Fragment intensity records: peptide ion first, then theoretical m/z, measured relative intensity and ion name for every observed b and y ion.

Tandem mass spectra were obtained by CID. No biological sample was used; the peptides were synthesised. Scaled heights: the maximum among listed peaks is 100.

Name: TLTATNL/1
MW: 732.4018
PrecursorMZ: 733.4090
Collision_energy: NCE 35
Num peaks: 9
246.1448 7 y2
316.1867 8 b3
347.1925 23 y3
387.2238 10 b4
418.2296 19 y4
488.2715 66 b5
519.2773 92 y5
602.3144 100 b6
632.3614 4 y6

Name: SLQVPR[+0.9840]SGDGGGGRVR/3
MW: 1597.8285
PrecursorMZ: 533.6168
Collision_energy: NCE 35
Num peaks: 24
175.1190 3 y1
201.1234 12 b2
274.1874 2 y2
301.1801 2 y6(2+)
329.6908 100 y7(2+)
385.2138 4 b7(2+)
387.2043 4 y8(2+)
428.2504 1 b4
459.2310 3 y10(2+)
471.2380 2 b9(2+)
525.3031 8 b5
528.2595 4 b11(2+)
585.2809 25 b13(2+)
586.3000 14 y12(2+)
601.3528 1 y6
635.8342 19 y13(2+)
658.3743 11 y7
663.3315 5 b14(2+)
682.3882 12 b6
699.8635 29 y14(2+)
712.8657 4 b15(2+)
756.4055 1 y15(2+)
826.4418 2 b8
941.4687 28 b9

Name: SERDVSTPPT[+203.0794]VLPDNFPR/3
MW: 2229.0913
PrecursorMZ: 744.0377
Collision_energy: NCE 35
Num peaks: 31
272.1717 3 y2
373.1830 18 b3
419.2401 2 y3
429.7271 7 y7(2+)
436.7090 3 b8(2+)
485.2354 2 b9(2+)
488.2100 2 b4
533.2831 33 y4
587.2784 4 b5
631.3248 3 y9(2+)
637.2990 5 b10(2+)
648.3100 3 y5
674.3104 6 b6
679.8512 4 y10(2+)
686.8332 11 b11(2+)
728.3776 100 y11(2+)
775.3581 66 b7
778.9014 8 y12(2+)
822.4174 2 y13(2+)
849.4150 3 b14(2+)
858.4468 20 y7
872.4108 2 b8
906.4365 4 b15(2+)
929.4651 2 y15(2+)
957.5153 6 y8
969.4636 2 b9
979.9707 1 b16(2+)
1007.5156 6 y16(2+)
1028.4971 1 b17(2+)
1072.0370 2 y17(2+)
1358.6951 1 y10

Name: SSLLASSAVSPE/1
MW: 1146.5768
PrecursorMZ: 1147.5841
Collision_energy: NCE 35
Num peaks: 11
472.2766 3 b5
559.3086 4 b6
589.2828 2 y6
646.3406 4 b7
676.3148 3 y7
717.3777 14 b8
747.3519 2 y8
816.4462 46 b9
860.4360 2 y9
903.4782 100 b10
1000.5309 9 b11

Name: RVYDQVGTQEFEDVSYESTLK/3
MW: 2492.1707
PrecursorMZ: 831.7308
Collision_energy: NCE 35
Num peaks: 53
256.1768 4 b2
260.1969 6 y2
267.6372 4 b4(2+)
289.1632 7 y5(2+)
331.6665 4 b5(2+)
361.2445 22 y3
370.6949 6 y6(2+)
381.2007 6 b6(2+)
409.7114 4 b7(2+)
414.2109 2 y7(2+)
419.2401 15 b3
448.2766 67 y4
460.2352 6 b8(2+)
463.7451 2 y8(2+)
521.2586 4 y9(2+)
524.2645 9 b9(2+)
534.2671 22 b4
577.3192 52 y5
585.7798 9 y10(2+)
588.7858 35 b10(2+)
659.3141 39 y11(2+)
662.3256 52 b5
723.8354 22 y12(2+)
726.8413 41 b12(2+)
740.3825 100 y6
761.3940 61 b6
784.3548 94 b13(2+)
787.8647 41 y13(2+)
818.4155 26 b7
827.4146 6 y7
838.3885 2 y14(2+)
866.8992 41 y15(2+)
877.4050 87 b15(2+)
916.4335 4 y16(2+)
919.4632 17 b8
926.4829 50 y8
958.9367 30 b16(2+)
980.4627 11 y17(2+)
1023.4580 91 b17(2+)
1037.9762 7 y18(2+)
1041.5099 63 y9
1047.5217 24 b9
1066.9740 44 b18(2+)
1117.4978 44 b19(2+)
1119.5078 7 y19(2+)
1169.0421 4 y20(2+)
1170.5525 65 y10
1174.0399 48 b20(2+)
1176.5643 33 b10
1317.6208 30 y11
1323.6328 7 b11
1446.6635 9 y12
1452.6754 4 b12

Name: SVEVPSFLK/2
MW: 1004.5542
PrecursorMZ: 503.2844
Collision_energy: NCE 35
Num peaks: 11
187.1077 26 b2
296.1787 4 y5(2+)
316.1503 12 b3
410.2342 7 y7(2+)
415.2187 23 b4
459.7684 1 y8(2+)
494.2973 7 y4
591.3501 40 y5
690.4185 20 y6
819.4611 100 y7
859.4560 2 b8

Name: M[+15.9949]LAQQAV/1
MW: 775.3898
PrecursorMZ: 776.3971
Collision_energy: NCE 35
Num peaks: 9
261.1267 11 b2
317.1819 3 y3
332.1638 16 b3
445.2405 14 y4
460.2224 30 b4
516.2776 13 y5
588.2810 77 b5
629.3617 2 y6
659.3181 100 b6

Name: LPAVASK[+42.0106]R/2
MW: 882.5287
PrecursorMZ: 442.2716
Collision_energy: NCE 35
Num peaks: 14
175.1190 2 y1
211.1441 11 b2
282.1812 9 b3
337.2032 2 y6(2+)
345.2245 3 y2
381.2496 16 b4
385.7296 100 y7(2+)
432.2565 17 y3
452.2867 3 b5
503.2936 52 y4
602.3621 18 y5
673.3992 39 y6
709.4243 1 b7
770.4519 4 y7

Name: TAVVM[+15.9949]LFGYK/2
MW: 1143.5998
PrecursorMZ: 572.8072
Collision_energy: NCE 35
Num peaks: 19
173.0921 14 b2
272.1605 26 b3
310.1761 6 y2
367.1976 37 y3
371.2289 11 b4
437.2306 3 y7(2+)
486.7648 78 y8(2+)
514.2660 21 y4
518.2643 7 b5
522.2833 5 y9(2+)
627.3501 17 y5
631.3484 13 b6
774.3855 50 y6
778.4167 20 b7
835.4382 5 b8
873.4539 100 y7
972.5223 80 y8
998.5016 17 b9
1043.5594 2 y9

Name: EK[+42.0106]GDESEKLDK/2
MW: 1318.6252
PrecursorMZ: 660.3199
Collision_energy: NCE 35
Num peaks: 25
262.1397 23 y2
300.1554 14 b2
301.1268 3 b5(2+)
357.1768 6 b3
375.2238 26 y3
409.1642 2 b7(2+)
424.7216 4 y7(2+)
472.2038 8 b4
473.2116 2 b8(2+)
482.2351 3 y8(2+)
503.3188 33 y4
510.7458 19 y9(2+)
587.2672 10 b10(2+)
595.7986 39 y10(2+)
601.2464 5 b5
632.3614 11 y5
688.2784 2 b6
719.3934 38 y6
817.3210 8 b7
848.4360 57 y7
945.4160 7 b8
963.4630 12 y8
1020.4844 100 y9
1058.5000 12 b9
1173.5270 32 b10

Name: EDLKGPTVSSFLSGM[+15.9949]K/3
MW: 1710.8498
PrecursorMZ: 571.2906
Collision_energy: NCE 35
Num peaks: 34
243.6316 4 b4(2+)
245.0768 4 b2
276.1465 4 y5(2+)
294.1482 4 y2
349.6807 5 y6(2+)
351.1697 36 y3
358.1609 2 b3
371.1925 2 b7(2+)
393.1967 20 y7(2+)
420.7267 7 b8(2+)
436.7128 80 y8(2+)
438.2017 100 y4
464.2427 9 b9(2+)
486.2558 13 b4
507.7588 7 b10(2+)
536.7708 2 y10(2+)
543.2773 13 b5
551.2858 75 y5
581.2930 7 b11(2+)
613.8079 5 y12(2+)
637.8350 24 b12(2+)
677.8554 4 y13(2+)
681.3510 24 b13(2+)
698.3542 44 y6
709.8618 2 b14(2+)
734.3974 15 y14(2+)
741.3777 13 b7
783.3795 16 b15(2+)
785.3862 27 y7
791.9109 4 y15(2+)
840.4462 13 b8
872.4182 24 y8
927.4782 5 b9
1014.5102 5 b10

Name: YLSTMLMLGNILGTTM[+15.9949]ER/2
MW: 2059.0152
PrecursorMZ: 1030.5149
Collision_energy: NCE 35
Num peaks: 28
304.1616 2 y2
451.1969 4 y3
552.2446 17 y4
596.2748 1 b5
653.2923 16 y5
676.3391 1 y12(2+)
709.3589 6 b6
710.3138 100 y6
823.3978 54 y7
840.3994 8 b7
892.4412 2 y16(2+)
936.4819 15 y8
953.4835 12 b8
1010.5049 5 b9
1050.5248 15 y9
1107.5463 65 y10
1124.5479 5 b10
1220.6304 34 y11
1237.6320 32 b11
1350.7159 42 b12
1351.6708 55 y12
1407.7374 9 b13
1464.7549 9 y13
1508.7852 6 b14
1595.7954 1 y14
1609.8328 2 b15
1756.8682 2 b16
1885.9108 2 b17

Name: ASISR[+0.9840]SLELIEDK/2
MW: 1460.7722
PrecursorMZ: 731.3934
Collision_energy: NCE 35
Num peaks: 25
262.1397 12 y2
272.1605 2 b3
359.1925 11 b4
373.7002 2 y6(2+)
391.1823 45 y3
473.7582 15 y8(2+)
504.2664 36 y4
516.2776 10 b5
552.3008 1 y9(2+)
595.8168 11 y10(2+)
603.3097 3 b6
617.3505 30 y5
652.3588 24 y11(2+)
695.8748 2 y12(2+)
716.3937 5 b7
746.3931 33 y6
845.4363 9 b8
859.4771 21 y7
946.5092 100 y8
958.5204 15 b9
1071.6045 31 b10
1103.5942 15 y9
1190.6263 29 y10
1200.6471 11 b11
1315.6740 5 b12

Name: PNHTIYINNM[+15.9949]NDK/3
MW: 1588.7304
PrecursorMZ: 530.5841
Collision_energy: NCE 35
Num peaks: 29
175.0846 2 b3(2+)
212.1030 2 b2
225.6084 2 b4(2+)
262.1397 3 y2
282.1505 11 b5(2+)
319.1341 6 y5(2+)
363.6821 25 b6(2+)
376.1827 35 y3
420.2242 54 b7(2+)
432.6976 27 y7(2+)
450.2096 10 b4
477.2456 31 b8(2+)
514.2293 67 y8(2+)
523.2181 11 y4
563.2936 37 b5
570.7713 3 y9(2+)
607.7848 6 b10(2+)
621.2952 4 y10(2+)
637.2610 43 y5
664.8062 9 b11(2+)
689.8246 4 y11(2+)
722.3197 21 b12(2+)
726.3569 63 b6
746.8461 3 y12(2+)
751.3040 100 y6
839.4410 16 b7
864.3880 18 y7
953.4839 3 b8
1027.4513 15 y8